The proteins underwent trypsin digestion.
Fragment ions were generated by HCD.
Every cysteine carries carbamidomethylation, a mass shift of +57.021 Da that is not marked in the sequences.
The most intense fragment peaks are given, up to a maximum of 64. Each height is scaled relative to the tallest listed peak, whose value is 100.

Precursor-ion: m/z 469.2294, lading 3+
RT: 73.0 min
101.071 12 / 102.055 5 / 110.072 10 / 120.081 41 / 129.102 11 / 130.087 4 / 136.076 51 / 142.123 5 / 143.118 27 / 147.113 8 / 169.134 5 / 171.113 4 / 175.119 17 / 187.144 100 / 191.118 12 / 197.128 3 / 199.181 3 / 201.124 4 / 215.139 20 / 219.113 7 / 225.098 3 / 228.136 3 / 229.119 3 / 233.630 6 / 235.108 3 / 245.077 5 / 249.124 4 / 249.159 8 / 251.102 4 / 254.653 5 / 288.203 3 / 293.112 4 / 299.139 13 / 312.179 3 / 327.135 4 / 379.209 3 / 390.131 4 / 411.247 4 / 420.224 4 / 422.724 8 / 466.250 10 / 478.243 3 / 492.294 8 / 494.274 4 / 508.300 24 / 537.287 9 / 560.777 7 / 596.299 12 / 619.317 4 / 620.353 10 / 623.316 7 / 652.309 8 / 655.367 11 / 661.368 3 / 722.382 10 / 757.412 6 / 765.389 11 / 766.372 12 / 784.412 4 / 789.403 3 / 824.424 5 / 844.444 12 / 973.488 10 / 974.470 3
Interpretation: TIEDYEFPVHR
Estimated probability: 0.99
Other possibilities: none close
Modifications: none
Bonds covered: 7 of 10
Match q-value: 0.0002
Observed mass: 1404.666 Da
Residues the ladder does not order: T1-I2, E3-Y5
Annotation: 102.055 immonium E | 110.072 immonium H | 120.081 immonium F | 136.076 immonium Y | 175.119 y(1) | 187.144 a(2) | 197.128 b(2)-H2O | 215.139 b(2) | 245.077 int. ED | 254.653 y(4)++ | 293.112 int. YE | 312.179 y(2) | 411.247 y(3) | 508.300 y(4) | 655.367 y(5) | 784.412 y(6)